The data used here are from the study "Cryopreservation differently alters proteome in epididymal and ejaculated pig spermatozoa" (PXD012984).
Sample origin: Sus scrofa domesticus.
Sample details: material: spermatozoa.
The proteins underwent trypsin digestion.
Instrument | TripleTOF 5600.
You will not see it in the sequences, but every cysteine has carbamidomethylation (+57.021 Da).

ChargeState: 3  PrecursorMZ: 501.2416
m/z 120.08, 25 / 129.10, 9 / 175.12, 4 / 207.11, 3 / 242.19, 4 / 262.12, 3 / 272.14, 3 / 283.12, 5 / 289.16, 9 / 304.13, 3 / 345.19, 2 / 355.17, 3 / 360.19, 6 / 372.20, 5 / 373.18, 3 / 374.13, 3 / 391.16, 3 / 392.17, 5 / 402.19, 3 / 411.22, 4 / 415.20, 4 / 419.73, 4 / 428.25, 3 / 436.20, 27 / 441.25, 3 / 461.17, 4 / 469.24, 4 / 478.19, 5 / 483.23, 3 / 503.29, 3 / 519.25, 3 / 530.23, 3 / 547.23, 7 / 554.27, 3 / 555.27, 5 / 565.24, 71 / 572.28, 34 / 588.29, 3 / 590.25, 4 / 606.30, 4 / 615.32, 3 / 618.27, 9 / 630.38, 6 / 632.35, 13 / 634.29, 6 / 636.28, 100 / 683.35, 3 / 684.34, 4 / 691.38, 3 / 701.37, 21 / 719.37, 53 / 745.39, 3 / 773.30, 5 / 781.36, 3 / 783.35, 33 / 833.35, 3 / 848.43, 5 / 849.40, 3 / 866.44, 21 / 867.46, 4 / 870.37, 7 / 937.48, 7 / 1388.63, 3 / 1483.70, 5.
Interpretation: LKFNESFAEM[+15.9949]NR - 99%
PTMs: oxidation on M10; Calculated monoisotopic mass: 1500.7031 Da; Share of listed intensity explained: 81%; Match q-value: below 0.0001; Observed mass: 1500.703 Da; Order not fixed by the main ion series: F3-N4
Fragment assignments:
m/z 120.08, 25 (Imm-F) / 129.10, 9 (?) / 175.12, 4 (y1) / 207.11, 3 (?) / 242.19, 4 (b2) / 262.12, 3 (internal FN) / 272.14, 3 (y2-NH3) / 283.12, 5 (y4++) / 289.16, 9 (y2) / 304.13, 3 (?) / 345.19, 2 (?) / 355.17, 3 (?) / 360.19, 6 (b6++) / 372.20, 5 (y3-CH4SO) / 373.18, 3 (?) / 374.13, 3 (?) / 391.16, 3 (internal FNE) / 392.17, 5 (y6++) / 402.19, 3 (?) / 411.22, 4 (?) / 415.20, 4 (?) / 419.73, 4 (?) / 428.25, 3 (?) / 436.20, 27 (y3) / 441.25, 3 (?) / 461.17, 4 (?) / 469.24, 4 (b8++) / 478.19, 5 (internal FNES) / 483.23, 3 (?) / 503.29, 3 (b4) / 519.25, 3 (?) / 530.23, 3 (?) / 547.23, 7 (y4-H2O) / 554.27, 3 (?) / 555.27, 5 (?) / 565.24, 71 (y4) / 572.28, 34 (y5-CH4SO) / 588.29, 3 (?) / 590.25, 4 (?) / 606.30, 4 (?) / 615.32, 3 (b5-NH3) / 618.27, 9 (y5-H2O) / 630.38, 6 (?) / 632.35, 13 (b5) / 634.29, 6 (?) / 636.28, 100 (y5) / 683.35, 3 (?) / 684.34, 4 (?) / 691.38, 3 (a6) / 701.37, 21 (b6-H2O) / 719.37, 53 (b6) / 745.39, 3 (?) / 773.30, 5 (?) / 781.36, 3 (?) / 783.35, 33 (y6) / 833.35, 3 (?) / 848.43, 5 (b7-H2O) / 849.40, 3 (b7-NH3) / 866.44, 21 (b7) / 867.46, 4 (?) / 870.37, 7 (y7) / 937.48, 7 (b8) / 1388.63, 3 (y11) / 1483.70, 5 (?).